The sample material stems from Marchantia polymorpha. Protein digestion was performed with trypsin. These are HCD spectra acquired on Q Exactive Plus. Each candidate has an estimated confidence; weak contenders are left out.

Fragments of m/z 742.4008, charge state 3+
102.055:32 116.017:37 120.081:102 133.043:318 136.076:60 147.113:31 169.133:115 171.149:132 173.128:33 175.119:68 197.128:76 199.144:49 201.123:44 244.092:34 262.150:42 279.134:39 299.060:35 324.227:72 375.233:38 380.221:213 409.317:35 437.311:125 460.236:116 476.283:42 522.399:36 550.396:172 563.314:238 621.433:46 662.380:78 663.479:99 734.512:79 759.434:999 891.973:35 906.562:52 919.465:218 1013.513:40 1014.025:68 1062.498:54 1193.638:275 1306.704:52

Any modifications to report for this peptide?
Yes, list carbamidomethylation on C14.

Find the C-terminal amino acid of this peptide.
It is arginine (R).

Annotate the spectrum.
imm. C(cam): 133.04
int. PV-CO: 169.13
int. IS-CO: 173.13
y1: 175.12
int. PV: 197.13
int. IS: 201.12
int. AGD: 244.09
y2: 262.15
b3: 324.23
y3: 375.23
y7++: 380.22
a4: 409.32
b4: 437.31
y8++: 460.24
y4: 476.28
a5: 522.40
b5: 550.40
y5: 563.31
int. PLLIIA: 621.43
y6: 662.38
b6: 663.48
b7: 734.51
y7: 759.43
b9: 906.56
y8: 919.47
b12: 1193.64

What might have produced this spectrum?
1. IPLLIIAGDGDDLC(+57.02)PVSTISR: 99%

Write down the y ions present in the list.
y1, y2, y3, y4, y5, y6, y7 and y8.

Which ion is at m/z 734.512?
The signal at m/z 734.512 corresponds to b7, namely the first 7 residues (IPLLIIA), charge 1+.

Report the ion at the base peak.
The peak at m/z 759.434 is y7: the last 7 residues (PVSTISR), charge 1+.

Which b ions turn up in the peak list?
b3, b4, b5, b6, b7, b9 and b12.